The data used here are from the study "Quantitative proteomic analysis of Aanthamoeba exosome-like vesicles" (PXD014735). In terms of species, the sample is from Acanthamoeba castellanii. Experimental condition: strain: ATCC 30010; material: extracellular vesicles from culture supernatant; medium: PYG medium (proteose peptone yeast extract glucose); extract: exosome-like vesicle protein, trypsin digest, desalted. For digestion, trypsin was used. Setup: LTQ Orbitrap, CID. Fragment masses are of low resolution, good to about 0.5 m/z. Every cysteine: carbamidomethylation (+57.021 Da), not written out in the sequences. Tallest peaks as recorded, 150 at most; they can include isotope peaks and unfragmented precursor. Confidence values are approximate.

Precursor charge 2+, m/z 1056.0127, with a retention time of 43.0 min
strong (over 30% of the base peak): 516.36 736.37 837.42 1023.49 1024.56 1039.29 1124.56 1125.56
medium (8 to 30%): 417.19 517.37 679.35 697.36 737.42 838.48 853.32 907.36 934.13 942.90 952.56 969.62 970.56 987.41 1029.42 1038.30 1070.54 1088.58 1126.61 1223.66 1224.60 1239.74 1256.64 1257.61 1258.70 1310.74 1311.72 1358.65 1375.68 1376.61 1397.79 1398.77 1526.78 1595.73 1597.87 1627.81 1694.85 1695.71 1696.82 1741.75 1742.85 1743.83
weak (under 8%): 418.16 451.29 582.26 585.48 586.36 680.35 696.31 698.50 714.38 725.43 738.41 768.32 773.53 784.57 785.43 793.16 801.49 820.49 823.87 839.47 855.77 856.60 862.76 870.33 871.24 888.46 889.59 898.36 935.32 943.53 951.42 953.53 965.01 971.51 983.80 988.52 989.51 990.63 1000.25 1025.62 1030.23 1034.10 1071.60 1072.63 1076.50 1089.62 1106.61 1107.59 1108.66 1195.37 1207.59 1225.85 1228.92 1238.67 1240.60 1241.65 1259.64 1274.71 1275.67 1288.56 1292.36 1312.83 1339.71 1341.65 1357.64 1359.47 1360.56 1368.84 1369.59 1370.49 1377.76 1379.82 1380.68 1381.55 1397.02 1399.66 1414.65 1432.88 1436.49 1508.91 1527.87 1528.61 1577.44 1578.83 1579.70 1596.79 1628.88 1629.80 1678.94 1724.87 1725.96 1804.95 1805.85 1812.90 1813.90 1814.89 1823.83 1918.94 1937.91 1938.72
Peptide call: NIAANTESSVTWTGYVQNR
Estimated confidence: very high
Other contenders: none
Chemical formula: C90H139N27O32
Calculated mass: 2110.0079 Da
Precursor mass error: +1.4 ppm
Intensity explained: 58%
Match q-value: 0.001
Precursor neutral mass: 2110.011 Da
Termini: one end was not made by the enzyme
Order not fixed by the main ion series: N1-A3, Q17-R19
What each peak is:
y3 417.19
y3 isotope 418.16
y4 516.36
y4 isotope 517.37
y5 679.35
b7-18 696.31
b7-17 697.36
b7-17 isotope 698.50
b7 714.38
y6 736.37
y6 isotope 737.42
b8 801.49
y7-17 820.49
y7 837.42
y7 isotope 838.48
b9-18 870.33
b9 888.46
b10 987.41
b10 isotope 988.52
y8 1023.49
y8 isotope 1024.56
b11-18 1070.54
b11 1088.58
b11 isotope 1089.62
y9-18 1106.61
y9 1124.56
y9 isotope 1125.56
y10 1223.66
y10 isotope 1224.60
b12-18 1256.64
b12 1274.71
y11 1310.74
y11 isotope 1311.72
b13-18 1357.64
b13-17 1358.65
b13-17 isotope 1359.47
b13 1375.68
y12-17 1380.68
y12-17 isotope 1381.55
y12 1397.79
y12 isotope 1398.77
b14-18 1414.65
y13 1526.78
y13 isotope 1527.87
b15 1595.73
b15 isotope 1596.79
y14 1627.81
y14 isotope 1628.88
b16 1694.85
b16 isotope 1695.71
y15-17 1724.87
y15-17 isotope 1725.96
y15 1741.75
b17-18 1804.95
b17-17 1805.85
y16 1812.90
y16 isotope 1813.90
b18-18 1918.94